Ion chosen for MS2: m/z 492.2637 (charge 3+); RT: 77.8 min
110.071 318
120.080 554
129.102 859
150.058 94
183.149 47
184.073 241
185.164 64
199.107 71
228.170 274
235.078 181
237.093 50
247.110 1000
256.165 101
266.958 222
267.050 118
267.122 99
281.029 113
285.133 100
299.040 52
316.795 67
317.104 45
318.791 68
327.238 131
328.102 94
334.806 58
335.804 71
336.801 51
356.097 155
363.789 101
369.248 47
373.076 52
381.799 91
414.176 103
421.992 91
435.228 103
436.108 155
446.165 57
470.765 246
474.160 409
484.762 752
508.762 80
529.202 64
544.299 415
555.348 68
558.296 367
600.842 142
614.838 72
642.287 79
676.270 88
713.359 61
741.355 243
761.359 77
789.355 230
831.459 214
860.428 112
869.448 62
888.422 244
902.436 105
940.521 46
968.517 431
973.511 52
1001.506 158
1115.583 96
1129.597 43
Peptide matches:
1. VKVLDFEHFLPM, 99%
Chemical formula: C71H107N15O17S | Monoisotopic mass: 1473.7690 Da | Precursor mass error: +0.2 ppm | Bond coverage: 8 of 11 | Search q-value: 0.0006 | Species: Homo sapiens | Neutral mass: 1473.769 Da
Marked peaks:
110.071 318 Imm-H
120.080 554 Imm-F
129.102 859 unassigned
150.058 94 y1+
183.149 47 unassigned
184.073 241 unassigned
185.164 64 unassigned
199.107 71 unassigned
228.170 274 b2+
235.078 181 unassigned
237.093 50 unassigned
247.110 1000 y2+
256.165 101 unassigned
266.958 222 unassigned
267.050 118 unassigned
267.122 99 unassigned
281.029 113 unassigned
285.133 100 HF internal
299.040 52 unassigned
316.795 67 unassigned
317.104 45 unassigned
318.791 68 unassigned
327.238 131 b3+
328.102 94 unassigned
334.806 58 unassigned
335.804 71 unassigned
336.801 51 unassigned
356.097 155 unassigned
363.789 101 unassigned
369.248 47 unassigned
373.076 52 unassigned
381.799 91 unassigned
414.176 103 FEH internal
421.992 91 unassigned
435.228 103 unassigned
436.108 155 unassigned
446.165 57 unassigned
470.765 246 unassigned
474.160 409 unassigned
484.762 752 b8++
508.762 80 unassigned
529.202 64 DFEH internal
544.299 415 unassigned
555.348 68 b5+
558.296 367 b9++
600.842 142 unassigned
614.838 72 b10++
642.287 79 unassigned
676.270 88 unassigned
713.359 61 unassigned
741.355 243 unassigned
761.359 77 unassigned
789.355 230 unassigned
831.459 214 b7+
860.428 112 unassigned
869.448 62 unassigned
888.422 244 unassigned
902.436 105 unassigned
940.521 46 a8+
968.517 431 b8+
973.511 52 unassigned
1001.506 158 unassigned
1115.583 96 b9+
1129.597 43 unassigned

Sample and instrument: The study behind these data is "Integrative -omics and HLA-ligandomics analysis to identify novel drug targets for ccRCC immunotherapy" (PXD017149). The sample is from Homo sapiens. The sample: material: tumor tissue; clinical group: clear cell renal cell carcinoma; extract: HLA class II peptides (Tü39 and L243 immunoprecipitation). There was no protease digestion in this experiment. Acquired on LTQ Orbitrap with HCD.